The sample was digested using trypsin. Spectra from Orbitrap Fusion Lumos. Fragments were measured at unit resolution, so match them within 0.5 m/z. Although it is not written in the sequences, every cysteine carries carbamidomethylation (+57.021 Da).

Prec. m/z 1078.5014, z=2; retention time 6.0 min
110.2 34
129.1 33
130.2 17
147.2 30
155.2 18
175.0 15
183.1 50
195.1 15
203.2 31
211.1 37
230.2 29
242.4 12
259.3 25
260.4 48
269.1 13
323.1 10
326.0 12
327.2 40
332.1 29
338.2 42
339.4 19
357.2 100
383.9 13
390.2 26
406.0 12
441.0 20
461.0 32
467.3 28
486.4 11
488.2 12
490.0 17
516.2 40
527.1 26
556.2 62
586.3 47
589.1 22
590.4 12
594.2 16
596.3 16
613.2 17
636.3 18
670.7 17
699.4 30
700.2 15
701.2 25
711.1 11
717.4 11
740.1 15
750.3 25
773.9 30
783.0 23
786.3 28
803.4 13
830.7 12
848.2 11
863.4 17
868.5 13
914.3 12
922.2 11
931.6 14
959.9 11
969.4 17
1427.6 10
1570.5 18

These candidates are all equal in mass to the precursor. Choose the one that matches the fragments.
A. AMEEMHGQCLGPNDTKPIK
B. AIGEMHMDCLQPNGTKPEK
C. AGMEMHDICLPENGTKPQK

It's A: AMEEMHGQCLGPNDTKPIK. Matched b and y ions per candidate: 16 for A, 5 for B and 6 for C.

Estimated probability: 0.99
Peak identities: 110.2 [imm. H]; 129.1 [y1-H2O]; 147.2 [y1]; 175.0 [a2]; 203.2 [b2]; 260.4 [y2]; 332.1 [b3]; 357.2 [y3]; 461.0 [b4]; 467.3 [y4-H2O]; 586.3 [y5]; 594.2 [b10++]; 701.2 [a6 or y6]; 711.1 [b6-H2O]; 783.0 [y14++]; 786.3 [b7]; 914.3 [b8]; 969.4 [y9]; 1427.6 [y13]; 1570.5 [b14]